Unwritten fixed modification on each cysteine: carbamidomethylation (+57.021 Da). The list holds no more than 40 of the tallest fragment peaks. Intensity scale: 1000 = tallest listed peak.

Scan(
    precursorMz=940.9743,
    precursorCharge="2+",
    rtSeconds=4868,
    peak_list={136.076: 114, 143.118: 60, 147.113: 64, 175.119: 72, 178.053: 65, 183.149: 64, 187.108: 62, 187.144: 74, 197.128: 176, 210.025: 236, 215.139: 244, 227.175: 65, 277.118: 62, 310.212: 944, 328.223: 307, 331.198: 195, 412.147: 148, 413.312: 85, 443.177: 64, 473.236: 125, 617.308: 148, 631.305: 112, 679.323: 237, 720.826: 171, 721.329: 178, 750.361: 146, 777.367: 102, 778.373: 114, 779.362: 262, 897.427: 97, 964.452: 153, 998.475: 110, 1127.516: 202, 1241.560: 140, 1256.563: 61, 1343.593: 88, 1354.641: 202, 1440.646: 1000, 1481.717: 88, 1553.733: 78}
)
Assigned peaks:
175.119 y1
187.144 a2
197.128 b2-H2O
215.139 b2
227.175 internal-IL
277.118 internal-FE
310.212 b3-H2O
328.223 b3
443.177 internal-PSEE
679.323 y5
720.826 y12²⁺
721.329 y12²⁺ isotope
750.361 y6
777.367 y13²⁺
897.427 y7
998.475 y8
1127.516 y9
1256.563 y10
1343.593 y11
1440.646 y12
1553.733 y13
Best candidate: ITILPSEETFAPMFER
Estimated probability: 0.99
Lower-ranked matches: none
Calculated monoisotopic mass: 1879.9390 Da
Precursor error: -2.6 ppm
Cleavages seen: 11 of 15
Probable second peptide in the scan: EANDVLNYWFGAGDPSK [z=2] - y1 147.113, y3 331.198, y7 631.305, y8 778.373, y9 964.452, y11 1241.560, y12 1354.641

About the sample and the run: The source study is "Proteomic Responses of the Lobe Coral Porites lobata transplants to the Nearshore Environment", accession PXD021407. Sample origin: Porites lobata. Sample details: material: coral fragment; extract: host S9 post-mitochondrial protein fraction, tryptic digest. The protein sample was treated with trypsin for digestion. MS/MS on Q Exactive, fragmentation by HCD.